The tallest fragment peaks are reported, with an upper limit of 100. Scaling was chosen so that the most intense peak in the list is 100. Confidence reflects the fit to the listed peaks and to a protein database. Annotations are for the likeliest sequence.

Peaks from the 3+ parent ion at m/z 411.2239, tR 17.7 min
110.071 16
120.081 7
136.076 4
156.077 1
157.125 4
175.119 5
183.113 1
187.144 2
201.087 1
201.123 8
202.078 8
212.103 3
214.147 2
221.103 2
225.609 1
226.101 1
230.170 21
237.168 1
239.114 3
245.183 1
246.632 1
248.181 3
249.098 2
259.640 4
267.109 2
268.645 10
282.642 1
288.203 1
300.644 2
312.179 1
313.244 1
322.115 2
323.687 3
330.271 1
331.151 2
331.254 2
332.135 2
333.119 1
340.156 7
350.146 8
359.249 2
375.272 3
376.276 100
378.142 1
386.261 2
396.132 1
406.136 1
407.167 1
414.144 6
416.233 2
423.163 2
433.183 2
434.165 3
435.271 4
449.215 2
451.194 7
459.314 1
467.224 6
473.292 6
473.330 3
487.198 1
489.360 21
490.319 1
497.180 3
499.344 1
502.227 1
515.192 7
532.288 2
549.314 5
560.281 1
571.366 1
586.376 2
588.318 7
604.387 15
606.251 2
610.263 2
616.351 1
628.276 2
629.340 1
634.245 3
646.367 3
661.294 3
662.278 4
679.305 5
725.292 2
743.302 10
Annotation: 376.276: y(1), 489.360: y(2), 245.183: y(2)++, 604.387: y(3), 414.144: b(3), 515.192: b(4), 628.276: b(5), 743.302: b(6), 359.249: y(1)-NH3, 586.376: y(3)-H2O, 350.146: b(3)-CH4SO, 396.132: b(3)-H2O, 451.194: b(4)-CH4SO, 497.180: b(4)-H2O, 610.263: b(5)-H2O, 679.305: b(6)-CH4SO, 725.292: b(6)-H2O, 487.198: a(4), 221.103: int(HT-H2O), 239.114: int(HT), 249.098: int(EH-H2O), 267.109: int(EH), 467.224: int(HTLD), 110.071: Imm-H, 230.170: intact tag
Ranked matches: {"M[Oxidation]EHTLDIK[TMT6plex]": "95%"}
Modifications: oxidation on M1 and a TMT 6/10/11-plex tag on K8
Elemental formula: C50[13C]4H91N12[15N]O17S
Theoretical neutral mass: 1230.6481 Da
Intensity explained: 60%
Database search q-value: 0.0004
Source protein: L-lysine-epsilon aminotransferase (EU348_22120, A0A411DTT3)
Order not shown by the fragments: M1-H3

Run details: Sample origin: Chryseobacterium sp. P567. Sample details: strain: WX1; material: cells; time: 24 h; medium: doxycycline degradation medium. Protein cleavage by trypsin. Instrument and fragmentation method: Orbitrap Exploris 480, HCD.